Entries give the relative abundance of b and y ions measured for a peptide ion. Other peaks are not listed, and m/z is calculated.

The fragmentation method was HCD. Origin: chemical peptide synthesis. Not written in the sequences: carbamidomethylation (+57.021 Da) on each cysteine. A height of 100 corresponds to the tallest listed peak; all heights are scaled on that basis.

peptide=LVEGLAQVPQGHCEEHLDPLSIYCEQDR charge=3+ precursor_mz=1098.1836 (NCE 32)
[1903.85,1] "y15"|[1774.81,1] "y14"|[1647.78,3] "b15"|[1645.76,5] "y13"|[1540.70,3] "y26++"
[1518.74,1] "b14"|[1508.70,8] "y12"|[1476.17,3] "y25++"|[1447.66,1] "y24++"|[1395.62,21] "y11"
[1355.60,4] "y22++"|[1291.57,16] "y21++"|[1280.59,100] "y10"|[1242.04,87] "y20++"|[1193.51,2] "y19++"
[1183.54,3] "y9"|[1129.48,11] "y18++"|[1100.97,5] "y17++"|[1070.46,17] "y8"|[1055.50,2] "b19++"
[1032.44,6] "y16++"|[1006.98,6] "b18++"|[983.43,9] "y7"|[949.46,1] "b17++"|[892.92,4] "b16++"
[870.34,23] "y6"|[824.39,2] "b15++"|[823.39,3] "y13++"|[810.47,14] "b8"|[711.40,21] "b7"
[707.28,12] "y5"|[640.80,3] "y10++"|[583.34,18] "b6"|[547.25,4] "y4"|[512.31,15] "b5"
[418.20,9] "y3"|[399.22,26] "b4"|[342.20,6] "b3"|[290.15,4] "y2"|[213.16,36] "b2"
[175.12,36] "y1"

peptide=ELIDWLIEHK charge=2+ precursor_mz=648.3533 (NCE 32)
[1166.66,2] "y9"|[1149.59,1] "b9"|[1053.57,48] "y8"|[940.49,100] "y7"|[883.49,1] "b7"
[825.46,59] "y6"|[770.41,6] "b6"|[657.32,13] "b5"|[639.38,50] "y5"|[583.83,4] "y9++"
[527.29,24] "y8++"|[526.30,53] "y4"|[471.24,11] "b4"|[470.75,10] "y7++"|[413.21,46] "y3"
[356.22,6] "b3"|[284.17,59] "y2"|[243.13,87] "b2"|[147.11,11] "y1"

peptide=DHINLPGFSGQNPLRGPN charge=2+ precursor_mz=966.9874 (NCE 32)
[1567.80,3] "y15"|[1453.75,4] "y14"|[1340.67,59] "y13"|[1280.60,1] "b12"|[1243.62,6] "y12"
[1186.60,2] "y11"|[1039.53,7] "y10"|[1038.50,1] "b10"|[952.50,4] "y9"|[909.47,2] "y17++"
[900.96,1] "b17++"|[895.47,1] "y8"|[894.45,1] "b8"|[823.92,2] "b15++"|[767.42,4] "y7"
[727.38,2] "y14++"|[689.33,1] "b13++"|[670.84,6] "y13++"|[653.37,9] "y6"|[593.30,45] "b5"
[480.22,68] "b4"|[443.24,4] "y4"|[366.18,52] "b3"|[287.14,2] "y3"|[253.09,100] "b2"
[230.11,1] "y2"|[133.06,2] "y1"

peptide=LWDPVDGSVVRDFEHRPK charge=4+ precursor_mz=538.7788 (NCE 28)
[926.97,2] "y16++"|[869.46,17] "y15++"|[820.93,24] "y14++"|[771.39,76] "y13++"|[713.88,29] "y12++"
[685.37,5] "y11++"|[669.33,1] "b17+++"|[666.37,2] "y5"|[641.85,3] "y10++"|[618.31,75] "y16+++"
[611.32,1] "b5"|[592.32,6] "y9++"|[579.97,100] "y15+++"|[547.62,4] "y14+++"|[542.79,1] "y8++"
[537.33,3] "y4"|[514.60,1] "y13+++"|[512.25,3] "b4"|[476.26,4] "y12+++"|[457.25,1] "y11+++"
[415.20,11] "b3"|[407.22,3] "y6++"|[333.69,1] "y5++"|[300.17,21] "b2"|[269.17,2] "y4++"
[244.17,1] "y2"|[147.11,2] "y1"

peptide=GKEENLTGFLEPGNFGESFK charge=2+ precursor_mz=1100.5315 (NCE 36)
[1529.73,6] "y14"|[1428.68,6] "y13"|[1372.67,2] "b13"|[1371.66,2] "y12"|[1224.59,6] "y11"
[1218.60,4] "b11"|[1111.51,10] "y10"|[1089.56,3] "b10"|[982.46,100] "y9"|[976.47,3] "b9"
[943.45,1] "y17++"|[885.41,10] "y8"|[829.41,6] "b8"|[828.39,13] "y7"|[817.40,1] "b15++"
[772.38,4] "b7"|[714.35,24] "y6"|[658.33,1] "b12++"|[567.28,36] "y5"|[558.25,11] "b5"
[556.26,3] "y10++"|[510.26,10] "y4"|[444.21,21] "b4"|[381.21,28] "y3"|[315.17,21] "b3"
[294.18,18] "y2"|[186.12,29] "b2"|[147.11,19] "y1"

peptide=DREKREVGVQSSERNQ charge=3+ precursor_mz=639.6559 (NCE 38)
[1232.59,5] "y11"|[1103.54,14] "y10"|[1004.48,26] "y9"|[947.45,9] "y8"|[848.39,66] "y7"
[828.92,7] "b14++"|[823.42,30] "y14++"|[814.42,10] "b6"|[758.89,31] "y13++"|[750.87,52] "b13++"
[720.33,100] "y6"|[694.85,12] "y12++"|[686.35,14] "b12++"|[642.84,17] "b11++"|[633.30,36] "y5"
[599.32,24] "b10++"|[546.26,15] "y4"|[535.29,21] "b9++"|[529.27,9] "b4"|[485.76,14] "b8++"
[457.25,4] "b7++"|[417.22,36] "y3"|[407.71,20] "b6++"|[401.18,20] "b3"|[343.19,19] "b5++"
[272.14,25] "b2"|[261.12,14] "y2"|[147.08,22] "y1"

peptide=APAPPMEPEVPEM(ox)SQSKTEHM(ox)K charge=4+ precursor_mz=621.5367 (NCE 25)
[1019.49,10] "b10"|[920.42,30] "b9"|[895.41,12] "y15++"|[876.42,1] "y7"|[846.88,3] "y14++"
[782.36,9] "y13++"|[772.35,1] "y20+++"|[748.67,3] "y19+++"|[732.83,100] "y12++"|[716.32,1] "y18+++"
[694.32,24] "b7"|[684.30,3] "y11++"|[661.30,1] "y5"|[619.78,3] "y10++"|[597.27,38] "y15+++"
[565.28,9] "b6"|[546.26,3] "y9++"|[521.91,6] "y13+++"|[488.89,52] "y12+++"|[434.24,4] "b5"
[431.21,1] "y3"|[337.19,2] "b4"|[294.15,1] "y2"|[240.13,2] "b3"|[169.10,2] "b2"
[147.11,1] "y1"

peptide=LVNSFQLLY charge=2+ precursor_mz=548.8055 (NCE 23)
[915.53,32] "b8"|[802.45,60] "b7"|[689.36,18] "b6"|[408.25,5] "y3"|[295.17,22] "y2"
[213.16,6] "b2"|[182.08,100] "y1"

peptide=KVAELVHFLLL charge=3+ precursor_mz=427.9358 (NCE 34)
[1037.61,2] "b9"|[924.53,4] "b8"|[777.46,21] "b7"|[640.40,18] "b6"|[575.85,1] "b10++"
[541.33,2] "b5"|[519.31,10] "b9++"|[462.77,53] "b8++"|[389.23,100] "b7++"|[299.21,2] "b3"
[245.19,4] "y2"|[228.17,3] "b2"|[132.10,52] "y1"

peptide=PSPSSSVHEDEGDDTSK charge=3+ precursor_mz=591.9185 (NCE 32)
[1405.57,2] "y13"|[1318.54,2] "y12"|[1231.51,2] "y11"|[1132.44,19] "y10"|[995.38,14] "y9"
[866.34,12] "y8"|[838.85,35] "y16++"|[795.33,100] "y15++"|[751.31,5] "y7"|[746.81,32] "y14++"
[703.29,15] "y13++"|[659.77,3] "y12++"|[622.27,8] "y6"|[616.26,3] "y11++"|[566.72,14] "y10++"
[450.22,9] "y4"|[390.19,3] "b8++"|[335.19,12] "y3"|[234.14,10] "y2"|[185.09,41] "b2"
[147.11,9] "y1"

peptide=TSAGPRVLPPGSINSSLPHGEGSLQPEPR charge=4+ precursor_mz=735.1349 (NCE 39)
[1590.79,2] "y15"|[1503.76,2] "y14"|[1418.74,2] "y28++"|[1416.72,3] "y13"|[1303.64,68] "y12"
[1206.59,16] "y11"|[1120.61,14] "b12"|[1078.54,2] "y21++"|[1069.53,52] "y10"|[1033.58,9] "b11"
[1030.01,5] "y20++"|[1012.51,12] "y9"|[981.49,3] "y19++"|[909.46,1] "y17++"|[883.46,26] "y8"
[879.50,2] "b9"|[852.92,5] "y16++"|[826.44,8] "y7"|[795.90,3] "y15++"|[782.45,94] "b8"
[752.38,2] "y14++"|[739.41,8] "y6"|[708.87,3] "y13++"|[687.01,2] "y20+++"|[674.37,2] "b14++"
[669.37,30] "b7"|[652.32,31] "y12++"|[626.33,10] "y5"|[603.80,30] "y11++"|[570.30,21] "b6"
[560.81,4] "b12++"|[535.27,1] "y10++"|[517.29,4] "b11++"|[498.27,52] "y4"|[488.78,3] "b10++"
[440.26,14] "b9++"|[401.21,2] "y3"|[391.73,4] "b8++"|[335.19,7] "b7++"|[317.15,2] "b4"
[285.65,5] "b6++"|[272.17,100] "y2"|[249.64,2] "y4++"|[189.09,17] "b2"|[175.12,17] "y1"

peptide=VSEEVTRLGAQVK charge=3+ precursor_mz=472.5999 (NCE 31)
[1170.61,5] "b11"|[1100.64,2] "y10"|[971.60,2] "y9"|[872.53,4] "y8"|[771.48,1] "y7"
[658.86,100] "y12++"|[615.35,37] "y11++"|[585.81,1] "b11++"|[550.82,19] "y10++"|[502.30,3] "y5"
[486.30,10] "y9++"|[445.28,1] "y4"|[445.19,1] "b4"|[436.77,4] "y8++"|[386.25,1] "y7++"
[374.24,1] "y3"|[246.18,7] "y2"|[187.11,8] "b2"|[147.11,14] "y1"

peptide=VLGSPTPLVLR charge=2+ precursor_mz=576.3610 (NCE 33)
[1052.65,6] "y10"|[939.56,100] "y9"|[882.54,9] "y8"|[864.52,1] "b9"|[795.51,88] "y7"
[765.45,1] "b8"|[698.46,6] "y6"|[652.37,1] "b7"|[597.41,30] "y5"|[555.31,1] "b6"
[526.83,1] "y10++"|[500.36,2] "y4"|[454.27,1] "b5"|[441.77,4] "y8++"|[398.26,17] "y7++"
[387.27,3] "y3"|[357.21,10] "b4"|[349.73,2] "y6++"|[299.21,11] "y5++"|[288.20,5] "y2"
[270.18,24] "b3"|[213.16,69] "b2"|[175.12,6] "y1"